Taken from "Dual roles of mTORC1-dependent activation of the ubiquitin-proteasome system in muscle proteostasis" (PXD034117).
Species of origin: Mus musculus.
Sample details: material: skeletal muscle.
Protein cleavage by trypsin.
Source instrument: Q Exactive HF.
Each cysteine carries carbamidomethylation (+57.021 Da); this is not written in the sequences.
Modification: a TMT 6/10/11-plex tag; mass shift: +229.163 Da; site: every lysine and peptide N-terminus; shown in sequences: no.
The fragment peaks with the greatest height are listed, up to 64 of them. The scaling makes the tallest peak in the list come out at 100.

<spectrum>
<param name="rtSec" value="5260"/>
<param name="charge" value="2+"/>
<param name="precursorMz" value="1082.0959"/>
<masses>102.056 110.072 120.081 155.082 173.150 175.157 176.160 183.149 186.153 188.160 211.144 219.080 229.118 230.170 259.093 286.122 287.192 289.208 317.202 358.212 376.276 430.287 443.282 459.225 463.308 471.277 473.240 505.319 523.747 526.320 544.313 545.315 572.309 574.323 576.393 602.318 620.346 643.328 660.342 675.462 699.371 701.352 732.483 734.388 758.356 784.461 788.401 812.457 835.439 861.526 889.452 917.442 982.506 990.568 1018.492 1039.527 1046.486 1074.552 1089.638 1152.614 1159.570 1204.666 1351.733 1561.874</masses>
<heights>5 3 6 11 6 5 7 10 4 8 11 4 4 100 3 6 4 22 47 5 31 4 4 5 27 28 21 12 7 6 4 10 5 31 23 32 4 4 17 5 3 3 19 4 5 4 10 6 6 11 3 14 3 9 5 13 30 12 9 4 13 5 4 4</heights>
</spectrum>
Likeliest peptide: SPGMPLFDVEEGVLSK, probability 0.99
PTMs: only the fixed ones | Precursor mass error: +3.4 ppm | Intensity explained: 70% | Precursor neutral mass: 2162.177 Da | Stretches of unproven order: P2-G3
Peak assignments:
ion	m/z
imm(E)	102.06
imm(F)	120.08
PG internal	155.08
PL-CO internal	183.15
PL internal	211.14
VE internal	229.12
tag ion	230.17
EE internal	259.09
PGM internal	286.12
a1+	289.21
b1+	317.20
PLF internal	358.21
y1+	376.28
a3+	443.28
y2+	463.31
b3+	471.28
PLFD internal	473.24
PLFDV internal	572.31
a4+	574.32
y3+	576.39
b4+	602.32
PGMPLF internal	643.33
y4+	675.46
b5+	699.37
PLFDVE internal	701.35
y5+	732.48
a6+	784.46
b6+	812.46
y6+	861.53
y7+	990.57
b8+	1074.55
y8+	1089.64
y9+	1204.67
y10+	1351.73
y12+	1561.87